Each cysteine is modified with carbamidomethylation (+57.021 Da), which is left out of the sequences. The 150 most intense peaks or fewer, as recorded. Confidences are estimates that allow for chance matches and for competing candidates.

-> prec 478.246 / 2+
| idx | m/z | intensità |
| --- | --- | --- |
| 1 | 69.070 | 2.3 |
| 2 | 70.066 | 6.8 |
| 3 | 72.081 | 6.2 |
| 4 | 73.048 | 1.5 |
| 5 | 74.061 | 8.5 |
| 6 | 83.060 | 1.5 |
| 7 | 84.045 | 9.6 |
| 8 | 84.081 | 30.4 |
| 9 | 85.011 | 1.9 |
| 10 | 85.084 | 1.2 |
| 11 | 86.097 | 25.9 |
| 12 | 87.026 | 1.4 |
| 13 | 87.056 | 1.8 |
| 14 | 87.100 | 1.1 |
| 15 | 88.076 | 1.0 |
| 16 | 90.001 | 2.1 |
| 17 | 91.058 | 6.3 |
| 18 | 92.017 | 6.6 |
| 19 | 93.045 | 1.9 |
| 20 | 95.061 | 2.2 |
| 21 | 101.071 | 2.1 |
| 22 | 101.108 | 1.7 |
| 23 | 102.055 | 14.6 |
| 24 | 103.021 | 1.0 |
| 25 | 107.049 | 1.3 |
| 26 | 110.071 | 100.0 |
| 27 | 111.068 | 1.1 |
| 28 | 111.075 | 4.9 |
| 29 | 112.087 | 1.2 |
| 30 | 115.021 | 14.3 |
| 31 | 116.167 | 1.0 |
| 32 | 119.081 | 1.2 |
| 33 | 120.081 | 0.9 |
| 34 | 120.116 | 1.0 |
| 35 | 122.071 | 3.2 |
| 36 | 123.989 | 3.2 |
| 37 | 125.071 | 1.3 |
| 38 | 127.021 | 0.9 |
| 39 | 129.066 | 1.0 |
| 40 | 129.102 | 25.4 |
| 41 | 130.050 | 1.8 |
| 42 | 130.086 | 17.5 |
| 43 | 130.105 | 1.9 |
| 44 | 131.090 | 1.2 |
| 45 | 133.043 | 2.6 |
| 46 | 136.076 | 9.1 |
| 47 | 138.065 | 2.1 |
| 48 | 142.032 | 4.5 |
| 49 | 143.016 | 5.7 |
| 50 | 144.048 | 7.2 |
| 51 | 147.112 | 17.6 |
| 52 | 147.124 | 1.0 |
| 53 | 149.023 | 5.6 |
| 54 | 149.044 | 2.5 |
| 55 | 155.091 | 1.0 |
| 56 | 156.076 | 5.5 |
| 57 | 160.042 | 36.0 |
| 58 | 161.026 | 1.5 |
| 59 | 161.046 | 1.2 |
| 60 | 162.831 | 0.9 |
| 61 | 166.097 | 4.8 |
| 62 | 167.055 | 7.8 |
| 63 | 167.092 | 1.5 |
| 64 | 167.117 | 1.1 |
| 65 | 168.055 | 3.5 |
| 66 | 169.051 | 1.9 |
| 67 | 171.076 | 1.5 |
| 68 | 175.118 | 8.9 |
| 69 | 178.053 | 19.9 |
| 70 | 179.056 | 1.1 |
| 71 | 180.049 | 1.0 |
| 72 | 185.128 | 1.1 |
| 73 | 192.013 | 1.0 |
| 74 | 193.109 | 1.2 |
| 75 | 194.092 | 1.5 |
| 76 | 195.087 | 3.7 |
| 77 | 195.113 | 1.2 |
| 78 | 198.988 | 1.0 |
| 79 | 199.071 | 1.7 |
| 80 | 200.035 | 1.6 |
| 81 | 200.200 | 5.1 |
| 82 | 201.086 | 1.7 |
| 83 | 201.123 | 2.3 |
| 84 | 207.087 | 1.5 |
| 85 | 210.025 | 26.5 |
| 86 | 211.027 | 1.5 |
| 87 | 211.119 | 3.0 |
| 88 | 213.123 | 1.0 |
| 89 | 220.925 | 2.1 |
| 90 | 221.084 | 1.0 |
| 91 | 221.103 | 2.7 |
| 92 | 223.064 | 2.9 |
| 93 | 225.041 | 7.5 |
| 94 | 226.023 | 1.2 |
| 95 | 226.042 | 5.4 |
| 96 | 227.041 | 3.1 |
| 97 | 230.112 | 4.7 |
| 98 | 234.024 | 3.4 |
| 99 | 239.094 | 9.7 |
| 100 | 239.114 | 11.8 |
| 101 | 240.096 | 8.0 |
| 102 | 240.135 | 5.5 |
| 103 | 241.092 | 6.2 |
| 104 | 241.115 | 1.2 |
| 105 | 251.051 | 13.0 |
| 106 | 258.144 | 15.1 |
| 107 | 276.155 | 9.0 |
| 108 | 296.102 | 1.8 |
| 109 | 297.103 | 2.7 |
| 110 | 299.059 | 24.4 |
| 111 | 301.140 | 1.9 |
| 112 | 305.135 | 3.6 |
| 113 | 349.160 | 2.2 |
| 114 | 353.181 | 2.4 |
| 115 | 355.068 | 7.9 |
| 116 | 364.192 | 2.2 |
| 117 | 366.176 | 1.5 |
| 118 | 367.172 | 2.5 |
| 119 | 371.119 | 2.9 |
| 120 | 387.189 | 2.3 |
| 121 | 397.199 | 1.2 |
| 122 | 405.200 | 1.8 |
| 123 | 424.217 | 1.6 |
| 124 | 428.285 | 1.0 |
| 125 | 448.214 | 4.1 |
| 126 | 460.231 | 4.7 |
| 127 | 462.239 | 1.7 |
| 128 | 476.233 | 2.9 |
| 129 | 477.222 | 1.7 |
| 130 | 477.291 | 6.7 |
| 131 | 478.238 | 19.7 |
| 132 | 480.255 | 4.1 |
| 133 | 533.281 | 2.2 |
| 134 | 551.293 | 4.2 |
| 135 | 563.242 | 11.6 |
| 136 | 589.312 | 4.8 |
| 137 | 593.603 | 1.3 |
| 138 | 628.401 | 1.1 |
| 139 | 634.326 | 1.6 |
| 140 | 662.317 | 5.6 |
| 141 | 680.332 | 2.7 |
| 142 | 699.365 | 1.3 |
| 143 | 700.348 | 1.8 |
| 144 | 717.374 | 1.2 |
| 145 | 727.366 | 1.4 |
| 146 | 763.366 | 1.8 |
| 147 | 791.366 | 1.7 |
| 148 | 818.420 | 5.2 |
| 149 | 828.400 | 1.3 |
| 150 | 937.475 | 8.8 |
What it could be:
1) HTQLAEEK, high, 99%
Mods: none
Chemical formula: C40H66N12O15
Intensity explained: 43%
Backbone bonds with an ion: 7 of 7
Species: Mus musculus
Order taken from the database: none
Peak assignments: 74.06 -> Imm-T, 84.05 -> Imm-E-H2O, 84.08 -> Imm-K-NH3, 85.08 -> Imm-K-NH3 isotope, 86.10 -> Imm-L/I, 87.10 -> Imm-L/I isotope, 101.07 -> Imm-Q, 101.11 -> Imm-K, 102.06 -> Imm-E, 110.07 -> Imm-H, 111.08 -> Imm-H isotope, 129.10 -> y1-H2O, 130.09 -> y1-NH3, 130.11 -> y1-H2O isotope, 131.09 -> y1-NH3 isotope, 147.11 -> y1, 211.12 -> a2, 221.10 -> b2-H2O, 239.11 -> b2, 258.14 -> y2-H2O, 276.16 -> y2, 349.16 -> b3-H2O, 367.17 -> b3, 387.19 -> y3-H2O, 405.20 -> y3, 462.24 -> b4-H2O, 476.23 -> y4, 480.26 -> b4, 533.28 -> b5-H2O, 551.29 -> b5, 589.31 -> y5, 662.32 -> b6-H2O, 680.33 -> b6, 699.37 -> y6-H2O, 700.35 -> y6-NH3, 717.37 -> y6, 791.37 -> b7-H2O, 818.42 -> y7

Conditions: Material from Mus musculus was analysed. Recorded for this sample: material: testis; genotype: wild type; extract: PDCD5 immunoprecipitate. Digestion enzyme: trypsin. These spectra were measured on Q Exactive Plus. The peak lists were processed by MaxQuant, which moves fragments of known charge to their 1+ m/z.